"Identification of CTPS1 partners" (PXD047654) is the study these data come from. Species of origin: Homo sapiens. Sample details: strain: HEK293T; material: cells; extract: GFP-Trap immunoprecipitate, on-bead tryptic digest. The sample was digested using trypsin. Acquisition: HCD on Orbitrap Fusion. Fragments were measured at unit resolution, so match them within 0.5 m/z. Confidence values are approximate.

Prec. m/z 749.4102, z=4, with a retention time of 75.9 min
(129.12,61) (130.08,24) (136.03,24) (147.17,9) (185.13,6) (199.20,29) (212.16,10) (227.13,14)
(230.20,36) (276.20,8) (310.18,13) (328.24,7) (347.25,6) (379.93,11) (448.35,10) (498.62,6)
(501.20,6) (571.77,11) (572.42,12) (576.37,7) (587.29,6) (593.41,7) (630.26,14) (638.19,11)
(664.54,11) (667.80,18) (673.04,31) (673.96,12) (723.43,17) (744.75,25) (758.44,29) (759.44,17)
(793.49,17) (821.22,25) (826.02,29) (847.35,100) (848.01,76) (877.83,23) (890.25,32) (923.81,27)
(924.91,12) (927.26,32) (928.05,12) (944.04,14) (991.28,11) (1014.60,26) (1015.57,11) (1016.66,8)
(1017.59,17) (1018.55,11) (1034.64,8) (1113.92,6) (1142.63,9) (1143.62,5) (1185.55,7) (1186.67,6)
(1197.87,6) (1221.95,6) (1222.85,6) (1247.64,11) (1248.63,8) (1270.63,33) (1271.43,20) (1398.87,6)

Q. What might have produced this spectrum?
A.
* LITKPSEGTTLRVEDLVKQYFQTAEK | 99%

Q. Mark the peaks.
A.
129.12  y1-H2O
136.03  imm. Y
147.17  y1
199.20  a2
227.13  b2
276.20  y2
310.18  b3-H2O
328.24  b3
347.25  y3
448.35  y4
571.77  y9²⁺ or b11²⁺
576.37  y5
723.43  y6
758.44  b20³⁺
821.22  b15²⁺
847.35  y22³⁺
890.25  y23³⁺
923.81  y24³⁺
927.26  b17²⁺ or y15²⁺
991.28  b18²⁺
1014.60  y8
1015.57  y8+i
1034.64  y17²⁺
1113.92  y19²⁺
1142.63  y9
1143.62  y9+i
1221.95  y21²⁺
1270.63  y22²⁺

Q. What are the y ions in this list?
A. y1, y2, y3, y4, y5, y6, y8, y9, y17, y19, y21, y22, y23 and y24.

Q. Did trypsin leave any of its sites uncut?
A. 2 missed, following R12 and K18.